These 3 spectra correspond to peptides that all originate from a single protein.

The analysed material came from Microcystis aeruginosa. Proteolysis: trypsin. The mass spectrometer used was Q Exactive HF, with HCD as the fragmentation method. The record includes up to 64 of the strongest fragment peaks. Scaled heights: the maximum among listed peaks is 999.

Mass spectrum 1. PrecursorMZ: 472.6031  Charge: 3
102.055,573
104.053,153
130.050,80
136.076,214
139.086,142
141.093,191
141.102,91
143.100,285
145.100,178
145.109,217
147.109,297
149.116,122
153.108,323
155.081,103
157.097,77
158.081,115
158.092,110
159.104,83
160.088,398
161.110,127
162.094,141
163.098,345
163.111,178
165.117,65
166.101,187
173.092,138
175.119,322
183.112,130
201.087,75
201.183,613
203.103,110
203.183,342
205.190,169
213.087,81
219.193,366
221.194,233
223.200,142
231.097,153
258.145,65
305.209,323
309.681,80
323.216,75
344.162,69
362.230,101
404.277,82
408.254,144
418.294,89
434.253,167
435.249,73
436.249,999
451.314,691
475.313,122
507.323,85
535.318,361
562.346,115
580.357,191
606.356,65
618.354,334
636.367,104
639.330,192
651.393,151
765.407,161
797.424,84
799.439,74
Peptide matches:
  [iTRAQ8plex]-MVTEAEK[iTRAQ8plex], probability 0.98
Assigned peaks: 436.25 b1, 451.31 y1, 102.06 imm E, 535.32 b2, 618.35 b3-H2O, 305.21 tag ion, 580.36 y2, 765.41 b4, 104.05 imm M, 651.39 y3, 408.25 a1, 562.35 y2-H2O, 636.37 b3, 507.32 a2

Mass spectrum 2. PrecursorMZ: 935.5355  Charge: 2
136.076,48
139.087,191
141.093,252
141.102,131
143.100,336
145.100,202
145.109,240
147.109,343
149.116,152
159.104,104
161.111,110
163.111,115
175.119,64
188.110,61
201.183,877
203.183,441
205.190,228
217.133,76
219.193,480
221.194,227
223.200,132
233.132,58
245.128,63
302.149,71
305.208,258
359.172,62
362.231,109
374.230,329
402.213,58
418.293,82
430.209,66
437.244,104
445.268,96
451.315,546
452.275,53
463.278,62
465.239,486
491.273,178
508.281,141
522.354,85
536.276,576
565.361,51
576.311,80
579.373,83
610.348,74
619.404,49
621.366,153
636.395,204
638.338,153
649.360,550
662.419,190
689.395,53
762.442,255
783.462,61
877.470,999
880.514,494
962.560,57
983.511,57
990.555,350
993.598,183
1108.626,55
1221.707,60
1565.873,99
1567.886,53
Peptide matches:
  [iTRAQ8plex]-C[Carbamidomethyl]ALLDLPFGGAK[iTRAQ8plex], probability 0.99
Assigned peaks: 877.47 b5, 536.28 b2, 649.36 b3, 451.32 y1, 880.51 y6, 465.24 b1, 990.56 b6, 305.21 tag ion, 762.44 b4, 636.40 y4, 993.60 y7, 621.37 a3, 508.28 a2, 437.24 a1, 522.35 y2, 579.37 y3, 217.13 internal-PF-CO, 302.15 internal-PFG, 430.21 internal-PFGGA, 245.13 internal-PF, 359.17 internal-PFGG, 783.46 y5, 1221.71 y9, 962.56 a6, 1108.63 y8

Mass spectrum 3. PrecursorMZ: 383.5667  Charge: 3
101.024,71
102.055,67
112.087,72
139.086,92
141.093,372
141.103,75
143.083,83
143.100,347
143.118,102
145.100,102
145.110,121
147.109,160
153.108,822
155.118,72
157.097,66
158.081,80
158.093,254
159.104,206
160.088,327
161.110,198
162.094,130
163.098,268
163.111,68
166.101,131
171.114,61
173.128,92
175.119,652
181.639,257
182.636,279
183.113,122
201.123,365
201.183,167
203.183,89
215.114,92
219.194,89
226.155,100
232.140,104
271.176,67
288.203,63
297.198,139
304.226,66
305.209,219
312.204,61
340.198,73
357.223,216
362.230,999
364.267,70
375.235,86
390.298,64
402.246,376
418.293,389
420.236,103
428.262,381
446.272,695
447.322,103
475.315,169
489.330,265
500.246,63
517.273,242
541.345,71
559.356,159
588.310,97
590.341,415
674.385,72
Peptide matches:
  [iTRAQ8plex]-GLDIASIR, probability 0.99
Assigned peaks: 362.23 b1, 446.27 y4, 175.12 y1, 590.34 b3, 428.26 y4-H2O, 158.09 y1-NH3, 357.22 y3-H2O, 475.32 b2, 559.36 y5, 447.32 a2, 375.24 y3, 112.09 imm R-NH3, 674.39 y6, 541.35 y5-H2O, 271.18 y2-NH3, 288.20 y2

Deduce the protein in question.
Glutamate dehydrogenase (gdhA, B0JQI9).

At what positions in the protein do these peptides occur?
CALLDLPFGGAK (93-104), GLDIASIR (250-257), MVTEAEK (382-388).

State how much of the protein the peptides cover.
27 of the 431 residues, or 6%.